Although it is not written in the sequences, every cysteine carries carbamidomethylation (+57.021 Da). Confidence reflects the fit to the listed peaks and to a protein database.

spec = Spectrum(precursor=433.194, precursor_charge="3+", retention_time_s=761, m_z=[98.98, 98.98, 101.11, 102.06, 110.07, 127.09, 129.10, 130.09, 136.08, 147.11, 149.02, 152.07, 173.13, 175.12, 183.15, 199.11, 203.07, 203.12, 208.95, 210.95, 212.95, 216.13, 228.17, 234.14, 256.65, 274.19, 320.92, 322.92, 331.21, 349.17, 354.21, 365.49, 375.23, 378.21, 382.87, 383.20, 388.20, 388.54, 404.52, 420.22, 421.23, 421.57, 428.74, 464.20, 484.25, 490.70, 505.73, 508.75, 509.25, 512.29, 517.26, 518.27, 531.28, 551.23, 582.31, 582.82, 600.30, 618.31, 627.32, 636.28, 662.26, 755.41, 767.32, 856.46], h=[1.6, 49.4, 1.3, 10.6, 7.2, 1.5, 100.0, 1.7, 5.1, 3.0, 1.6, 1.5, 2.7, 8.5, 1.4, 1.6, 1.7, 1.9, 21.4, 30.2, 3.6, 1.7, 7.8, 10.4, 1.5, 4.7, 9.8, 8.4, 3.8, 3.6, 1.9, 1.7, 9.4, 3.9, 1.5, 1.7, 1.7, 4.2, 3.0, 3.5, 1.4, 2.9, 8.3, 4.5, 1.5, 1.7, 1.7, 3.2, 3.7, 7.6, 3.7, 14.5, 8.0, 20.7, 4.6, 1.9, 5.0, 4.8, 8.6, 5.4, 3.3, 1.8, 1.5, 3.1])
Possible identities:
* KSLSDSESDDSK 90%
Backbone bonds with an ion: 8 of 11
Neutral mass: 1296.560 Da
Interpreted peaks: 147.11 [y1] | 234.14 [y2] | 349.17 [y3] | 464.20 [y4] | 551.23 [y5] | 767.32 [y7] | 216.13 [b2] | 531.28 [b5] | 618.31 [b6] | 129.10 [y1-H2O] | 130.09 [y1-NH3] | 662.26 [y6-H2O] | 199.11 [b2-NH3] | 600.30 [b6-H2O] | 101.11 [a1] | 102.06 [immonium E]

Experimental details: The sample was obtained from Homo sapiens. Protease used: trypsin. The measurements used Q Exactive as the mass spectrometer and HCD for fragmentation.